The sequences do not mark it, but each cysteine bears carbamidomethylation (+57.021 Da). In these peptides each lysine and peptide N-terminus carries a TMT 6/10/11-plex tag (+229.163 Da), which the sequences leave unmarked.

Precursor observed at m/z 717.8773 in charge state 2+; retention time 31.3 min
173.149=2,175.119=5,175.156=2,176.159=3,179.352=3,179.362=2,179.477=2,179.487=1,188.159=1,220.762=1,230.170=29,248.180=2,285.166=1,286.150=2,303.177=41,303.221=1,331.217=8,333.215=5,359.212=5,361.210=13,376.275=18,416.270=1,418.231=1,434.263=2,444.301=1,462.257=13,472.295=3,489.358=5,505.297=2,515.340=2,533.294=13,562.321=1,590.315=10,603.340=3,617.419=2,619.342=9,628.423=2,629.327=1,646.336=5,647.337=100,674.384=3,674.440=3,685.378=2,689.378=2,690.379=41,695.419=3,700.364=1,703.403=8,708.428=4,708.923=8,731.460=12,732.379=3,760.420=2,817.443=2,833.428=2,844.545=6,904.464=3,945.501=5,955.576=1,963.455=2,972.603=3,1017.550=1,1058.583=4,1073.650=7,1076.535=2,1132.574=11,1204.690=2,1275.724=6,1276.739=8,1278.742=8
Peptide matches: {"EIMETALDQR": "secure"}
Molecular formula: C57[13C]4H104N15[15N]O21S; Monoisotopic mass: 1433.7387 Da; Explained intensity: 25%; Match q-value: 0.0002
Annotated peaks: y1 = 175.119; intact tag = 230.170; y2-H2O = 285.166; y2-NH3 = 286.150; y2 = 303.177; a1 = 331.217; b1 = 359.212; a2 = 444.301; b2 = 472.295; b3 = 603.340; b4 = 732.379; b5 = 833.428; b6 = 904.464; y8 = 963.455; b7 = 1017.550; y9 = 1076.535; b8 = 1132.574
Probably co-isolated: MTQLGGQIK, charge 2, m/z 717.43; its peaks: y1 = 376.275; b2 = 462.257; y2 = 489.358; b3 = 590.315; y3 = 617.419; y4 = 674.440; b4 = 703.403; y5 = 731.460; b5 = 760.420; b6 = 817.443; y6 = 844.545; b7 = 945.501; y7 = 972.603; b8 = 1058.583; y8 = 1073.650

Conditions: In terms of species, the sample is from Oceanidesulfovibrio marinus. Conditions of this sample: run type: fraction series; strain: CS1; material: cells. Digestion protease: trypsin. The mass spectrometer used was Q Exactive Plus, with HCD as the fragmentation method.